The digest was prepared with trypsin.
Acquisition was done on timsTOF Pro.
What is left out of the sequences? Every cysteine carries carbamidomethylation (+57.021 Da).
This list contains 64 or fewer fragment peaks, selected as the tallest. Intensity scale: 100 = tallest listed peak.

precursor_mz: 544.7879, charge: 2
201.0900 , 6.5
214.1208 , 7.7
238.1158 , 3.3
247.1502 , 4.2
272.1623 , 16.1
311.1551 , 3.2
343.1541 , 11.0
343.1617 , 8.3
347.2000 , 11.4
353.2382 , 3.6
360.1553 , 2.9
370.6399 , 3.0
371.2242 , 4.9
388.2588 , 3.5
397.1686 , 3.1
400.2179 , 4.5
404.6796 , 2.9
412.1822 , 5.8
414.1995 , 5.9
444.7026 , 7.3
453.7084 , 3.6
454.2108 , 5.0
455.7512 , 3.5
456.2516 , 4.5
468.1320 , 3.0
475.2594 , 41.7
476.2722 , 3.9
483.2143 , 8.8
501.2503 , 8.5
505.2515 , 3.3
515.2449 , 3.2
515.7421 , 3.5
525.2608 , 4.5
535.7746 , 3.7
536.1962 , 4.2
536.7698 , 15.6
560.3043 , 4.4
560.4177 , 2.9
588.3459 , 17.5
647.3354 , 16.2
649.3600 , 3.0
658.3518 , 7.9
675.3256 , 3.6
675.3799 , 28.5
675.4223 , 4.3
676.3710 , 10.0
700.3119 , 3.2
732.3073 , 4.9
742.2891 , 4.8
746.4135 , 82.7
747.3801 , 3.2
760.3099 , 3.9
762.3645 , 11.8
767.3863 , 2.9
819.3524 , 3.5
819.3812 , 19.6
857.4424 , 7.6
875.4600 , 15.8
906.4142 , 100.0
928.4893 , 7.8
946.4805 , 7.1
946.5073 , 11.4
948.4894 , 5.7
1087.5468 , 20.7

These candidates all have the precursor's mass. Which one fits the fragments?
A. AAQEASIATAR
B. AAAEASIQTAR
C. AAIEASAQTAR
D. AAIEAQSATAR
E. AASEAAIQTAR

AAAEASIQTAR, listed as B.

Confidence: 0.99
Peak assignments:
214.1208: b3
272.1623: int. ASI
343.1617: b4
347.2000: y3
400.2179: int. ASIQ
414.1995: b5
475.2594: y4
483.2143: b6-H2O
535.7746: parent-H2O++
588.3459: y5
658.3518: y6-NH3
675.3799: y6
746.4135: y7
857.4424: y8-H2O
875.4600: y8
928.4893: y9-H2O
946.5073: y9